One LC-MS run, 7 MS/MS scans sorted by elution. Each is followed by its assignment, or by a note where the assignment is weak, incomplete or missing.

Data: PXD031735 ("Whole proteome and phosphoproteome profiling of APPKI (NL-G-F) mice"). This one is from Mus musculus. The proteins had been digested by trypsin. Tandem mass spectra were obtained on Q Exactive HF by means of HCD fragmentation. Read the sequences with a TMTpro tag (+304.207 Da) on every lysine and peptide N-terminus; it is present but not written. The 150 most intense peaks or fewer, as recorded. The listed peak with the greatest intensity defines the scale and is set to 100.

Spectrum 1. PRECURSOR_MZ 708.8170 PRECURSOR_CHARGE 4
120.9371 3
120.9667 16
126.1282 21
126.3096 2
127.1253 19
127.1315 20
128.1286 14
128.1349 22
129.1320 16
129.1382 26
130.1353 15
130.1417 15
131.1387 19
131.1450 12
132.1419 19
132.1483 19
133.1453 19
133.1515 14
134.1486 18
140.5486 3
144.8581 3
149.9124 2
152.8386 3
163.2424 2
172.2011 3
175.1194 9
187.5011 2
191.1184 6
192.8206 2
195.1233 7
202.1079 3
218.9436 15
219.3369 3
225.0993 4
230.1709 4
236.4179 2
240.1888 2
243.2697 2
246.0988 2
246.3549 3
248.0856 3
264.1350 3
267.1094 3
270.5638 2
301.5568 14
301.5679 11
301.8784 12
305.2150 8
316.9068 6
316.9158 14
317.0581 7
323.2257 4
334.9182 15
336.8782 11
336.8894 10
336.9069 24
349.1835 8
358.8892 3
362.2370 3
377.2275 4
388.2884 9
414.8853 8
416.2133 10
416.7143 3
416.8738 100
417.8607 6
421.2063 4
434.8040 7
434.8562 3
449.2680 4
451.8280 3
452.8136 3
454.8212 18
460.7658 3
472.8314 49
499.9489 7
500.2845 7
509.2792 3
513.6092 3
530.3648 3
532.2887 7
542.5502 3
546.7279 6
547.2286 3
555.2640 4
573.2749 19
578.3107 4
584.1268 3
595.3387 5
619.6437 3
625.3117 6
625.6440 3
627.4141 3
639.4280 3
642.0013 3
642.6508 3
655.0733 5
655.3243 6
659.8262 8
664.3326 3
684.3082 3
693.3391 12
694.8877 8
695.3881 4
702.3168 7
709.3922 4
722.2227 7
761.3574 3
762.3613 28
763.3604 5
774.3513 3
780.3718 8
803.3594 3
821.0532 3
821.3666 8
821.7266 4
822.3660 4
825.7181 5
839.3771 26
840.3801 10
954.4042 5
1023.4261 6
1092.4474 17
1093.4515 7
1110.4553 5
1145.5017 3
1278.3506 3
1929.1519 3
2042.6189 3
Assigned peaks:
126.13,tag reporter
127.13,tag reporter
127.13,tag reporter
128.13,tag reporter
128.13,tag reporter
129.13,tag reporter
129.14,tag reporter
130.14,tag reporter
130.14,tag reporter
131.14,tag reporter
131.15,tag reporter
132.14,tag reporter
132.15,tag reporter
133.15,tag reporter
133.15,tag reporter
134.15,tag reporter
175.12,y1
305.22,intact tag
349.18,y3
362.24,b1
449.27,b2
555.26,y5-18
573.27,y5
578.31,b3
627.41,internal-PPK
684.31,y6-18
693.34,b4
694.89,b8-18^2
695.39,b8-18^2 iso1
702.32,y6
762.36,b5-18
763.36,b5-18 iso1
780.37,b5
821.37,y7-18
822.37,y7-18 iso1
839.38,y7
840.38,y7 iso1
954.40,y8
1023.43,y9-98
Shortlist:
#1 GSEDSPPKHS[Phospho]S[Phospho]N[Deamidated]HESHSSR as its M+1 isotope [85%]
#2 none of these [15%]
Elemental formula: C97[13C]14H175N31[15N]4O47P2

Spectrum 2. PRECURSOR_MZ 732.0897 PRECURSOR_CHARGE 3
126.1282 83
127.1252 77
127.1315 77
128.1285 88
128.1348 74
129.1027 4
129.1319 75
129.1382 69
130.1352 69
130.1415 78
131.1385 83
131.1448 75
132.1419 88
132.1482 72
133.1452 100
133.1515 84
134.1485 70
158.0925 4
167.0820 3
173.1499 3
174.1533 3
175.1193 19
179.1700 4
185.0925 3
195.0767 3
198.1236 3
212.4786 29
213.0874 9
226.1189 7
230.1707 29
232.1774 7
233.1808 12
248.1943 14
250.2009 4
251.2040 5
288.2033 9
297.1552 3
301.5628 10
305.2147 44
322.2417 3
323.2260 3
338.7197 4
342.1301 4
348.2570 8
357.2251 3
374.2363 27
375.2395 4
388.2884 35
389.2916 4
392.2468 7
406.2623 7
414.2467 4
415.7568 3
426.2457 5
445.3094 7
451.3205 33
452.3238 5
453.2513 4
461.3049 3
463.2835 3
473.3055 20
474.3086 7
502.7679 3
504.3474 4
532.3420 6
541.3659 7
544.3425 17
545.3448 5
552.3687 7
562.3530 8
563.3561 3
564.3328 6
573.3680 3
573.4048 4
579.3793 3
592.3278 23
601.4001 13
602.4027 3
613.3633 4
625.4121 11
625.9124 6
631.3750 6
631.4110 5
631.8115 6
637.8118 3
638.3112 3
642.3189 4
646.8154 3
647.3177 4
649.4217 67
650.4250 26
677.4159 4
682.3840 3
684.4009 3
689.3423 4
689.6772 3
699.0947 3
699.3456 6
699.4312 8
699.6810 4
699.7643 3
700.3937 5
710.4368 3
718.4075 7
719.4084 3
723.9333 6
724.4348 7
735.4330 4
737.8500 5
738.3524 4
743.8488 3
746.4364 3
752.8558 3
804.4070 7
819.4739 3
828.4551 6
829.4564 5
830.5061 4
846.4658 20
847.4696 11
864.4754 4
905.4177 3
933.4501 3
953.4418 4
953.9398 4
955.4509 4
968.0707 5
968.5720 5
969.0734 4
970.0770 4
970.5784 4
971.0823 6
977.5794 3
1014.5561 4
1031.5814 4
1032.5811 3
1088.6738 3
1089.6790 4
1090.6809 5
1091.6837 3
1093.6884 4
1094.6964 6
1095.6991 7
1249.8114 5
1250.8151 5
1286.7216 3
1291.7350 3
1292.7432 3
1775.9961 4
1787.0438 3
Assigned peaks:
126.13,tag reporter
127.13,tag reporter
127.13,tag reporter
128.13,tag reporter
128.13,tag reporter
129.13,tag reporter
129.14,tag reporter
130.14,tag reporter
130.14,tag reporter
131.14,tag reporter
131.14,tag reporter
132.14,tag reporter
132.15,tag reporter
133.15,tag reporter
133.15,tag reporter
134.15,tag reporter
297.16,internal-QPA
305.21,intact tag
451.32,y1
452.32,y1 iso1
473.31,b2-98
474.31,b2-98 iso1
541.37,y4^2
544.34,b3-98
545.34,b3-98 iso1
552.37,y2
601.40,internal-PAK
602.40,internal-PAK iso1
625.41,y6^2
625.91,y6^2 iso1
631.38,b4-98
631.41,y3-18
642.32,b3
649.42,y3
650.43,y3 iso1
699.09,p-98^3
699.43,p-98^3 iso1
699.76,p-98^3 iso2
718.41,b5-98
719.41,b5-98 iso1
723.93,b9-98^2
724.43,b9-98^2 iso1
846.47,b6-98
847.47,b6-98 iso1
1014.56,b8-98
1249.81,y6
1250.82,y6 iso1
Shortlist:
#1 S[Phospho]VASSQPAKPTK as its M+1 isotope [75%]
#2 SVAS[Phospho]SQPAKPTK as its M+1 isotope [15%]
#3 SVASS[Phospho]QPAKPTK as its M+1 isotope [10%]

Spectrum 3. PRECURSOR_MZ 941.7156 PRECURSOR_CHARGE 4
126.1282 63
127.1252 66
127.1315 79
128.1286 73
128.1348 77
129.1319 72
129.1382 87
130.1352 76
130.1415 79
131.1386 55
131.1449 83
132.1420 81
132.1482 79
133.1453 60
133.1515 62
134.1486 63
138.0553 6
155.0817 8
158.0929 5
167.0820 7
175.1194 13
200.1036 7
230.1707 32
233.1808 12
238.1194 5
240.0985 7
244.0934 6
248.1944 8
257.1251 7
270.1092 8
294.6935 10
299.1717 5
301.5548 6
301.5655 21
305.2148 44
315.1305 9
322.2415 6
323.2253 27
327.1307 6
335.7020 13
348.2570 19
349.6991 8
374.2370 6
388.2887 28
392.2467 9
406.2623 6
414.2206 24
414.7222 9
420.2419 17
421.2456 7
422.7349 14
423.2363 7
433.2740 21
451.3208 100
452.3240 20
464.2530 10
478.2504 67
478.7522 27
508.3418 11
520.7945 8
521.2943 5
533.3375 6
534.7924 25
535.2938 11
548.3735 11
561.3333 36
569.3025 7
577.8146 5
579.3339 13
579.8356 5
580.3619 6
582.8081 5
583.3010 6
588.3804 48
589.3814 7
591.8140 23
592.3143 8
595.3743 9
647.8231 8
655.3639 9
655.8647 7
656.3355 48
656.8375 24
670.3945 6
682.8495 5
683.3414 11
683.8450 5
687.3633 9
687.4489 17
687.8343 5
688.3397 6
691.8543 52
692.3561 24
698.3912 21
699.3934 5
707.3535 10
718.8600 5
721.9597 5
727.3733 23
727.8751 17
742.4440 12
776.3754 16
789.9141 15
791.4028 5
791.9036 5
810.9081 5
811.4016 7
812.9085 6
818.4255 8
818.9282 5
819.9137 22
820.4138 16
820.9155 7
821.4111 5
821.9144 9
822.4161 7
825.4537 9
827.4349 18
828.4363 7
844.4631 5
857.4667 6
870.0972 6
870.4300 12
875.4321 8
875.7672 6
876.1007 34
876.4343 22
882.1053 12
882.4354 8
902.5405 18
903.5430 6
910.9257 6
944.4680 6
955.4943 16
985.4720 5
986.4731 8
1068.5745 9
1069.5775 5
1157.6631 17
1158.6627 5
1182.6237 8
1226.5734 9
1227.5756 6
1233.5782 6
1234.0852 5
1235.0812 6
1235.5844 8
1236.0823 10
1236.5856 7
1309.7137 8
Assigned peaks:
126.13,tag reporter
127.13,tag reporter
127.13,tag reporter
128.13,tag reporter
128.13,tag reporter
129.13,tag reporter
129.14,tag reporter
130.14,tag reporter
130.14,tag reporter
131.14,tag reporter
131.14,tag reporter
132.14,tag reporter
132.15,tag reporter
133.15,tag reporter
133.15,tag reporter
134.15,tag reporter
155.08,internal-GP
200.10,internal-AQ
244.09,internal-NE
257.13,internal-AQG
270.11,internal-PGD
294.69,y2^2
299.17,internal-QGI
305.21,intact tag
315.13,internal-NEA
327.13,internal-GPGD
349.70,b3^2
414.22,b4^2
414.72,b4^2 iso1
433.27,b1
451.32,y1
452.32,y1 iso1
478.25,b5^2
478.75,b5^2 iso1
533.34,a2
534.79,b6^2
535.29,b6^2 iso1
561.33,b2
579.33,y8^2
579.84,y8^2 iso1
582.81,b7-18^2
583.30,b7-17^2
588.38,y2
589.38,y2 iso1
591.81,b7^2
592.31,b7^2 iso1
647.82,b8-17^2
656.34,b8^2
656.84,b8^2 iso1
670.39,a3
682.85,b9-18^2
683.34,b9-17^2
683.85,b9-17^2 iso1
687.36,y10-98^2
687.45,y3
691.85,b9^2
692.36,b9^2 iso1
698.39,b3
699.39,b3 iso1
718.86,b10-17^2
727.37,b10^2
727.88,b10^2 iso1
791.40,b11^2
791.90,b11^2 iso1
810.91,b12-18^2
811.40,b12-17^2
819.91,b12^2
820.41,b12^2 iso1
820.92,b12^2 iso2
821.41,b12^2 iso3
821.91,y13-98^2
822.42,y13-98^2 iso1
827.43,b4
828.44,b4 iso1
902.54,y5
903.54,y5 iso1
955.49,b5
1068.57,b6
1069.58,b6 iso1
1157.66,y8
1158.66,y8 iso1
1182.62,b7
Shortlist:
#1 QQHEQLNEAAQGILTGPGDM[Oxidation]S[Phospho]PSASQVHK as its M+1 isotope [98%]
Elemental formula: C143[13C]14H255N42[15N]4O56PS

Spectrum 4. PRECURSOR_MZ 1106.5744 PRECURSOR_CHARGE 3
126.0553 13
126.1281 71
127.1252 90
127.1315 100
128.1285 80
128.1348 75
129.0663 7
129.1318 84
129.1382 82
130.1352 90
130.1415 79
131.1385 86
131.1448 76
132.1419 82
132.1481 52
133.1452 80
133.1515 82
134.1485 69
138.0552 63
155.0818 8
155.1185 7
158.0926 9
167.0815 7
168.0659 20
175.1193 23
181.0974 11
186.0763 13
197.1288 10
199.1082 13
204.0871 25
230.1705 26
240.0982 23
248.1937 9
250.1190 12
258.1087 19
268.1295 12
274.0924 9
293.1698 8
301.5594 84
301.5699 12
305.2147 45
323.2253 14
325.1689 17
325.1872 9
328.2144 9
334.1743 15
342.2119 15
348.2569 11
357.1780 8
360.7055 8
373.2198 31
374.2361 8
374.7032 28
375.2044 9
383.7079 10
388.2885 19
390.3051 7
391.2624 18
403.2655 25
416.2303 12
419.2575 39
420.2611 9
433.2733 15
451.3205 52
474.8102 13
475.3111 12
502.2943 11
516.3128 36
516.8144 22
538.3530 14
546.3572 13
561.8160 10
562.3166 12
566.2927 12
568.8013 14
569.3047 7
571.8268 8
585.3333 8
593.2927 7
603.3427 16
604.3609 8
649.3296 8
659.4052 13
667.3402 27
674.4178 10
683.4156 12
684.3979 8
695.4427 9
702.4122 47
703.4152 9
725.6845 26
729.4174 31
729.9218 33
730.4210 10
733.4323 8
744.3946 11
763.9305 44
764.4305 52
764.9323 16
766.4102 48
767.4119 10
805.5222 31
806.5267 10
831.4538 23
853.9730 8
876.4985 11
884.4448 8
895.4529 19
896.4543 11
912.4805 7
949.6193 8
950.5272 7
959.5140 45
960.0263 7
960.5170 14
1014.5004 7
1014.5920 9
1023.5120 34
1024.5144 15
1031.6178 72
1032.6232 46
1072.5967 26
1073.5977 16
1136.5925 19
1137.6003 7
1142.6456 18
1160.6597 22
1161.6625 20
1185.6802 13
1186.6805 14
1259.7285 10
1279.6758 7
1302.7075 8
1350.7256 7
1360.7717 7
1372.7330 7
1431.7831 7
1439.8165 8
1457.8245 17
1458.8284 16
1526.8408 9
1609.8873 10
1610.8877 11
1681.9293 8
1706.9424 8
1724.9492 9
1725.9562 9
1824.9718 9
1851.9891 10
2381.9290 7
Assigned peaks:
126.13,tag reporter
127.13,tag reporter
127.13,tag reporter
128.13,tag reporter
128.13,tag reporter
129.13,tag reporter
129.14,tag reporter
130.14,tag reporter
130.14,tag reporter
131.14,tag reporter
131.14,tag reporter
132.14,tag reporter
132.15,tag reporter
133.15,tag reporter
133.15,tag reporter
134.15,tag reporter
158.09,y1-17
175.12,y1
305.21,intact tag
357.18,internal-VEQ
373.22,y3
391.26,a1
403.27,y4^2
419.26,b1
420.26,b1 iso1
502.29,b2-64
516.31,y6^2
516.81,y6^2 iso1
566.29,b2
571.83,y7-18^2
603.34,b3-64
649.33,b3-18
659.41,internal-PEK
667.34,b3
702.41,b4-64
703.42,b4-64 iso1
729.42,y10^2
729.92,y10^2 iso1
730.42,y10^2 iso2
763.93,y11-98^2
764.43,y11-98^2 iso1
764.93,y11-98^2 iso2
766.41,b4
767.41,b4 iso1
805.52,y4
806.53,y4 iso1
831.45,b5-64
895.45,b5
896.45,b5 iso1
959.51,b6-64
960.52,b6-64 iso1
1014.59,y6-17
1023.51,b6
1024.51,b6 iso1
1031.62,y6
1032.62,y6 iso1
1072.60,b7-64
1073.60,b7-64 iso1
1136.59,b7
1137.60,b7 iso1
1142.65,y7-18
1160.66,y7
1161.66,y7 iso1
1185.68,b8-64
1186.68,b8-64 iso1
1259.73,y8
1350.73,b9
1360.77,y9
1439.82,y10-18
1457.82,y10
1458.83,y10 iso1
1526.84,y11-98
1724.95,y13-98
1725.96,y13-98 iso1
Shortlist:
#1 NM[Oxidation]TVEQLLTGSPTS[Phospho]PTVEPEKPTR as its M+1 isotope [90%]
Elemental formula: C127[13C]14H237N32[15N]4O50PS

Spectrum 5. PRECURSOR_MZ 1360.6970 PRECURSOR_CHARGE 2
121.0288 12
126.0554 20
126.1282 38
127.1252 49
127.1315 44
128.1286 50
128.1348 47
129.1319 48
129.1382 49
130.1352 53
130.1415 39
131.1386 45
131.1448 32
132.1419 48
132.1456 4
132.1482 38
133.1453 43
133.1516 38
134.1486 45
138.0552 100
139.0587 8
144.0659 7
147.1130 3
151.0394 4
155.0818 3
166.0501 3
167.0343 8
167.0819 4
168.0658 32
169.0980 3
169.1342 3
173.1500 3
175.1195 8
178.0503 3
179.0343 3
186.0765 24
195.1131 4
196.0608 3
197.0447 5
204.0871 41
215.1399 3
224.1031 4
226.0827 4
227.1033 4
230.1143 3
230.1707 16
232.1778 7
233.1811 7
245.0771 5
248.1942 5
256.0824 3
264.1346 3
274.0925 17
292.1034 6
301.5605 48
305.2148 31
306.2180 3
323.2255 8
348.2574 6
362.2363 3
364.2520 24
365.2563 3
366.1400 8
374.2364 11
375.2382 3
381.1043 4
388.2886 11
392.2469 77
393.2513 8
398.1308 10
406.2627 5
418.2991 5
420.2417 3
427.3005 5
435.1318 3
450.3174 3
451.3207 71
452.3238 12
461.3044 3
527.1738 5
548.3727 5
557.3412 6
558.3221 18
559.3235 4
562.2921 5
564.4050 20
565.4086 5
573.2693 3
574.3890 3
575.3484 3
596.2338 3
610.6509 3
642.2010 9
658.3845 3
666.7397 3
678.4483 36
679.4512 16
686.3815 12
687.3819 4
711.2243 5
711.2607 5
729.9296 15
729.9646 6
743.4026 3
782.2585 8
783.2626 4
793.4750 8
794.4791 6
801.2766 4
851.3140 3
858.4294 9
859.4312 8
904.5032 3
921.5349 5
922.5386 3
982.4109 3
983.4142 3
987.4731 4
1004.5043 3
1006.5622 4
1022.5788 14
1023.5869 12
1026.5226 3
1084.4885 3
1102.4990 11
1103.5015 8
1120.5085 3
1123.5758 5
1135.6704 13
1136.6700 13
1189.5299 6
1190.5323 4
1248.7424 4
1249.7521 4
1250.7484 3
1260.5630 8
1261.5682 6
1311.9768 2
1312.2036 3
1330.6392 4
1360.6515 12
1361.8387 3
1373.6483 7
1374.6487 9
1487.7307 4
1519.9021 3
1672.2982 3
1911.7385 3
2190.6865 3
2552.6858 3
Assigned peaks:
126.13,tag reporter
127.13,tag reporter
127.13,tag reporter
128.13,tag reporter
128.13,tag reporter
129.13,tag reporter
129.14,tag reporter
130.14,tag reporter
130.14,tag reporter
131.14,tag reporter
131.14,tag reporter
132.14,tag reporter
132.15,tag reporter
132.15,tag reporter
133.15,tag reporter
133.15,tag reporter
134.15,tag reporter
305.21,intact tag
306.22,intact tag iso1
364.25,a1
365.26,a1 iso1
392.25,b1
393.25,b1 iso1
451.32,y1
452.32,y1 iso1
461.30,a2
558.32,b3-98
559.32,b3-98 iso1
564.41,y2
565.41,y2 iso1
678.45,y3
679.45,y3 iso1
686.38,b4-98
687.38,b4-98 iso1
743.40,b5-98
793.48,y4
794.48,y4 iso1
858.43,b6-98
859.43,b6-98 iso1
904.50,y5-17
921.53,y5
922.54,y5 iso1
987.47,b7-98
1022.58,y6
1023.59,y6 iso1
1102.50,b8-98
1103.50,b8-98 iso1
1135.67,y7
1136.67,y7 iso1
1189.53,b9-98
1190.53,b9-98 iso1
1248.74,y8
1249.75,y8 iso1
1250.75,y8 iso2
1260.56,b10-98
1261.57,b10-98 iso1
1373.65,b11-98
1374.65,b11-98 iso1
1519.90,y11
Shortlist:
#1 SPS[Phospho]QGDEDSALILTQDNLK as its M+1 isotope [80%]
#2 S[Phospho]PSQGDEDSALILTQDNLK as its M+1 isotope [15%]

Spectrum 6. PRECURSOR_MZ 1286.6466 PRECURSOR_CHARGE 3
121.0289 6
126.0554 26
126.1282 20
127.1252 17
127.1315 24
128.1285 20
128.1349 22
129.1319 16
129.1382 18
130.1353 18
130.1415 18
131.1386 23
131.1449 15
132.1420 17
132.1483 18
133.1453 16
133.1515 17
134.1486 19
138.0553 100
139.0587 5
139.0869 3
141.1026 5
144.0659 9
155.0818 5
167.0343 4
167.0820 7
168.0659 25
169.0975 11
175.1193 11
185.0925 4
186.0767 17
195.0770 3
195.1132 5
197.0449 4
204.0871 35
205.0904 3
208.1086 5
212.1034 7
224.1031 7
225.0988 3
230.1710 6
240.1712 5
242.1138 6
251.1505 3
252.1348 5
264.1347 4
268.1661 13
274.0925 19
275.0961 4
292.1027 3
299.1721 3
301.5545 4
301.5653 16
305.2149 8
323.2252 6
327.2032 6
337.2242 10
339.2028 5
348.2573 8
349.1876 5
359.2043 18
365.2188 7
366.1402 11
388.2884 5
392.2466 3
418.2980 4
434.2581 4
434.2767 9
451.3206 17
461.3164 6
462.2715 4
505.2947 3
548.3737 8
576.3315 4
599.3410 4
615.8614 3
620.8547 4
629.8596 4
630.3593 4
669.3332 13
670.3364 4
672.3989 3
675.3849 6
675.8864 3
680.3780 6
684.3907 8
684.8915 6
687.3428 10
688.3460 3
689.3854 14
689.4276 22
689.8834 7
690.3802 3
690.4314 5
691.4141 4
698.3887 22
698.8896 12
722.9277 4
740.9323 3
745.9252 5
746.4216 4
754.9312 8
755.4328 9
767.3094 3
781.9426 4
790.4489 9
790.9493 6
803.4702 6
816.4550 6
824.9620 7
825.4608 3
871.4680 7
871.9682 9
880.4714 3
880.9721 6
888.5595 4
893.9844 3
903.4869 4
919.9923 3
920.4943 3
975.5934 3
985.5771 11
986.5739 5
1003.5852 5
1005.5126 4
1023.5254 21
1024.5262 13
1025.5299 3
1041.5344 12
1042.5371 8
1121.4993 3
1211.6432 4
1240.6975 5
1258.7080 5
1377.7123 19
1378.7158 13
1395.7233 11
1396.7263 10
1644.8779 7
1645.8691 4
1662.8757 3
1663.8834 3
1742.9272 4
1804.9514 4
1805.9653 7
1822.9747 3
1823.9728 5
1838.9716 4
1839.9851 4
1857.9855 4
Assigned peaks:
126.13,tag reporter
127.13,tag reporter
127.13,tag reporter
128.13,tag reporter
128.13,tag reporter
129.13,tag reporter
129.14,tag reporter
130.14,tag reporter
130.14,tag reporter
131.14,tag reporter
131.14,tag reporter
132.14,tag reporter
132.15,tag reporter
133.15,tag reporter
133.15,tag reporter
134.15,tag reporter
175.12,y1
224.10,internal-PSG-18
242.11,internal-PSG
252.13,y5^2
268.17,internal-PGL
305.21,intact tag
349.19,internal-PPPG
359.20,y3
365.22,internal-PPGL
461.32,b1
462.27,internal-PPPGL
669.33,y7-18
670.34,y7-18 iso1
672.40,b3-17
687.34,y7
688.35,y7 iso1
689.43,b3
690.43,b3 iso1
803.47,b4
871.47,y19-18^2
871.97,y19-18^2 iso1
880.47,y19^2
880.97,y19^2 iso1
919.99,y20-18^2
920.49,y20-18^2 iso1
985.58,b6-98
986.57,b6-98 iso1
1023.53,y11-18
1024.53,y11-18 iso1
1025.53,y11-18 iso2
1041.53,y11
1042.54,y11 iso1
1211.64,y13
1377.71,y15-18
1378.72,y15-18 iso1
1395.72,y15
1396.73,y15 iso1
1644.88,y18-18
1645.87,y18-18 iso1
1662.88,y18
1663.88,y18 iso1
1838.97,y20-18
1839.99,y20-18 iso1
Shortlist:
#1 RLN[Deamidated]NLS[Phospho]PAS[Phospho]HLASSSPPPGLPSGLPSGLPSGSPSR as its M+1 isotope [60%]
#2 RLNNLSPASHLASSS[Phospho]PPPGLPS[Phospho]GLPSGLPSGSPSR as its M+2 isotope [10%]
#3 RLNNLSPASHLASSS[Phospho]PPPGLPSGLPSGLPSGS[Phospho]PSR as its M+2 isotope [5%]
#4 none of these [25%]

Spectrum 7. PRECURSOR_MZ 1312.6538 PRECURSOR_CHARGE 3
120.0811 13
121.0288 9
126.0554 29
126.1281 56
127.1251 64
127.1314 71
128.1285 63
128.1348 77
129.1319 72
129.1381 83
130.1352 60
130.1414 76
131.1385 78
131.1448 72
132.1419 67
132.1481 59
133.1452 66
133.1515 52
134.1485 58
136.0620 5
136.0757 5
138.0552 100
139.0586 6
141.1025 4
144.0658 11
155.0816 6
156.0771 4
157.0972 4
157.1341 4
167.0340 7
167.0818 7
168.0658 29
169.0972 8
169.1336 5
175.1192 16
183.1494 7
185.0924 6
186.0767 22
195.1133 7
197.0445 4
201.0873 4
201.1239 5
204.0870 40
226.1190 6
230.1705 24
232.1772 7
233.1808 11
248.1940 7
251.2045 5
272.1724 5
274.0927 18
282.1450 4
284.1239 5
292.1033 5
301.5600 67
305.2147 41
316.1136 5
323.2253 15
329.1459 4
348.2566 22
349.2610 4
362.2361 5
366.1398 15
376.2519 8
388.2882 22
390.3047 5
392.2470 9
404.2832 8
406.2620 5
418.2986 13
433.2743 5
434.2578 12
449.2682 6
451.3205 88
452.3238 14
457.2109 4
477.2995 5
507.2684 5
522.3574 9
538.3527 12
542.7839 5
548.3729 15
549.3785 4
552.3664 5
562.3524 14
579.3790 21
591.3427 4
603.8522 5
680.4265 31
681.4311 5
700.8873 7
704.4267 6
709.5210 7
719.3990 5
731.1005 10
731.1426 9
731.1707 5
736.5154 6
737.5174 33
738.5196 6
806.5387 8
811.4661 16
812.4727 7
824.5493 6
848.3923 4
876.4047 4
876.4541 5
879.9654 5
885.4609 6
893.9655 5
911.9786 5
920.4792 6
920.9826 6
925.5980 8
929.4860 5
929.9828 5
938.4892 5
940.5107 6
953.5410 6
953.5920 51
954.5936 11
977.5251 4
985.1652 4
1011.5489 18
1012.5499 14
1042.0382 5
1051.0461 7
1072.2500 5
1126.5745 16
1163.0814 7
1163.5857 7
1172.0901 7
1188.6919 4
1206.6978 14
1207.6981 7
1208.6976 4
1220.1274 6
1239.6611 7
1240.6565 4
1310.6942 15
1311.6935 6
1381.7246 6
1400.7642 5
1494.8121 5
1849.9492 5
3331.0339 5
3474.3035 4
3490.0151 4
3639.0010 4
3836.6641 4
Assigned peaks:
126.13,tag reporter
127.13,tag reporter
127.13,tag reporter
128.13,tag reporter
128.13,tag reporter
129.13,tag reporter
129.14,tag reporter
130.14,tag reporter
130.14,tag reporter
131.14,tag reporter
131.14,tag reporter
132.14,tag reporter
132.15,tag reporter
133.15,tag reporter
133.15,tag reporter
134.15,tag reporter
305.21,intact tag
316.11,internal-DAE
451.32,y1
452.32,y1 iso1
477.30,b3^2
562.35,y2-17
579.38,y2
603.85,b6-98^2
680.43,y3
681.43,y3 iso1
709.52,a1
737.52,b1
738.52,b1 iso1
806.54,b2-18
811.47,y4
812.47,y4 iso1
824.55,b2
893.97,b12-98^2
925.60,a3
929.49,b13-98^2
929.98,b13-98^2 iso1
940.51,y5
953.59,b3
954.59,b3 iso1
1011.55,y6
1012.55,y6 iso1
1126.57,y7
1172.09,b17-98^2
1206.70,b6-98
1207.70,b6-98 iso1
1208.70,b6-98 iso2
1239.66,y8
1240.66,y8 iso1
1310.69,y9
1311.69,y9 iso1
1381.72,y10
1494.81,y11
Shortlist:
#1 KSEPSS[Phospho]PDHGSSAIEQDLAALDAEMTQK as its M+1 isotope [80%]
#2 KSEPS[Phospho]SPDHGSSAIEQDLAALDAEMTQK as its M+1 isotope [15%]